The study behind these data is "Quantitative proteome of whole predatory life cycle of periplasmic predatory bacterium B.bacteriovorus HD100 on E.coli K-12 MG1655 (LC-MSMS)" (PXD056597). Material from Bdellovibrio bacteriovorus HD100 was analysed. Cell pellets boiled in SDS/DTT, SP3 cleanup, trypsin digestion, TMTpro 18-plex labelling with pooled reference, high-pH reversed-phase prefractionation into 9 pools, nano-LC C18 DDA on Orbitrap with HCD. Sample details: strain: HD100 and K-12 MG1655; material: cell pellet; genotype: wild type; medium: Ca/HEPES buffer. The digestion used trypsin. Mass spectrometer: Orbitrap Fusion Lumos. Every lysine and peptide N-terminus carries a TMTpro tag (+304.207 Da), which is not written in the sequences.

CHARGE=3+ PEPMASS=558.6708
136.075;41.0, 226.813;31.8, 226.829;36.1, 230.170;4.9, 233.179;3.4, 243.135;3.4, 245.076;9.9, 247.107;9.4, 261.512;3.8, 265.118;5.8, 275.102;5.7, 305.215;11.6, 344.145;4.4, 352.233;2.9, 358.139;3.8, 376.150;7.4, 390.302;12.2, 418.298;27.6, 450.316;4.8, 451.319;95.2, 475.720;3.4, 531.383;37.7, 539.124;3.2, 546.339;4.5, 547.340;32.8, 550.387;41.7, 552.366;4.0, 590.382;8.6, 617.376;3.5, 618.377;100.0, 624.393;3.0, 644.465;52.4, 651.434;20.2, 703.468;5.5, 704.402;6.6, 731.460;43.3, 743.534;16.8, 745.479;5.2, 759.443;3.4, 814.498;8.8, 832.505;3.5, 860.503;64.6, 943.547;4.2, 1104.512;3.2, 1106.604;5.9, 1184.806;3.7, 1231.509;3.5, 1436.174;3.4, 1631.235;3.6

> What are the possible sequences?
IEAIEYTVK
Confidence in the match: secure, 99%

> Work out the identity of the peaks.
  136.075 imm Y
  243.135 int(IE)
  247.107 int(YT-18)
  265.118 int(YT)
  305.215 whole tag
  390.302 a1
  418.298 b1
  451.319 y1
  547.340 b2
  550.387 y2
  590.382 a3
  618.377 b3
  651.434 y3
  703.468 a4
  731.460 b4
  814.498 y4
  832.505 a5
  860.503 b5
  943.547 y5
  1106.604 b7-18

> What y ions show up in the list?
y1, y2, y3, y4 and y5.

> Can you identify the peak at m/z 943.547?
The annotation at m/z 943.547 is y5, which stands for the last 5 residues (EYTVK), charge 1+.

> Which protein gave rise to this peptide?
Putative pyruvate, phosphate dikinase regulatory protein (Bd1093, Q6MNY2), residues 126 to 134.